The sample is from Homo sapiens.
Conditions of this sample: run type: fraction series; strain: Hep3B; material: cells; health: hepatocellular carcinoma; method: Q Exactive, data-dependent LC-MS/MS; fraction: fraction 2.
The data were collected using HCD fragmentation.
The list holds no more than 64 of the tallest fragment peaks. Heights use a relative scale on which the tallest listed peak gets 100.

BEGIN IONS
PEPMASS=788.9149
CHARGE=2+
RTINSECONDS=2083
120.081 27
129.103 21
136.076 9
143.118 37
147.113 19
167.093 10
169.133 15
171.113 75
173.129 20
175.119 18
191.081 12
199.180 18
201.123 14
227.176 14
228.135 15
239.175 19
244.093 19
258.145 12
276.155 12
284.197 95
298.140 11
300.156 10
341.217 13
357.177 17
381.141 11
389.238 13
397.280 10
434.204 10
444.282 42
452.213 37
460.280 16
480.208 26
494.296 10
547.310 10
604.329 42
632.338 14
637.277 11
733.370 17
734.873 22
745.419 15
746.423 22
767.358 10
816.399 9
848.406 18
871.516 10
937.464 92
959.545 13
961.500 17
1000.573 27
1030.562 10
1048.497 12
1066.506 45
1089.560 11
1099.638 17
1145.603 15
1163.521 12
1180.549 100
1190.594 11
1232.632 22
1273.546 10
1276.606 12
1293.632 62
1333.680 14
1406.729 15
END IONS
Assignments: 147.113 y1 +K | 276.155 y2 +E | 389.238 y3 +L | 460.280 y4 +A | 547.310 y5 +S | 604.329 y6 +G | 733.370 y7 +E | 937.464 y9 +FG | 1066.506 y10 +E | 1180.549 y11 +N | 1293.632 y12 +L | 1406.729 y13 +I | 171.113 b2 +AV | 284.197 b3 +I | 397.280 b4 +L | 129.103 y1-H2O | 258.145 y2-H2O | 1048.497 y10-H2O | 1163.521 y11-NH3 | 1276.606 y12-NH3 | 494.296 b5-NH3 | 143.118 a2 | 199.180 internal IL-CO | 227.176 internal IL | 228.135 internal LN | 244.093 internal NE | 341.217 internal ILN | 357.177 internal LNE | 120.081 imm(F)
Interpretation: AVILNEFGEGSALEK [confident]
Chemical formula: C70H113N17O24
Calculated monoisotopic mass: 1575.8144 Da
Error: +0.5 ppm
Explained intensity: 61%
Measured neutral mass: 1575.815 Da
Order not shown by the fragments: A1-V2, F7-G8